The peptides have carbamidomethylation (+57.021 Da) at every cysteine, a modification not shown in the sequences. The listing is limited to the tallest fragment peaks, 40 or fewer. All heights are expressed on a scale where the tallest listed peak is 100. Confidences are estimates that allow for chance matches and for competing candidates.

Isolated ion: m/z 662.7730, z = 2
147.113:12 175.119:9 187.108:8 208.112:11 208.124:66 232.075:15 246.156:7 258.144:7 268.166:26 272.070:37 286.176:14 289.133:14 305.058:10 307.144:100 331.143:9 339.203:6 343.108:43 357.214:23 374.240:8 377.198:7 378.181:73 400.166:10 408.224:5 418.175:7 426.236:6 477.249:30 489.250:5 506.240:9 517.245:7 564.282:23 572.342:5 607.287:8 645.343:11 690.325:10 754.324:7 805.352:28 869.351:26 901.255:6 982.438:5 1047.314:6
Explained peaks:
175.119,y1
246.156,y2
377.198,y3
506.240,y4
607.287,y5
754.324,y6
869.351,y7
982.438,y8
272.070,b2
343.108,b3
690.325,y6-CH4SO
805.352,y7-CH4SO
Assignment: CQ(-17.03)ALDM(+15.99)TEMAR (more likely than not, 75%)

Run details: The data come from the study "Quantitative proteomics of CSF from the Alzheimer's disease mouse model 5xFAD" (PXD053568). The biological source of the sample is Mus musculus. Sample conditions: material: cerebrospinal fluid. The protein sample was treated with trypsin for digestion. Precursors were fragmented using HCD; instrument: Q Exactive HF.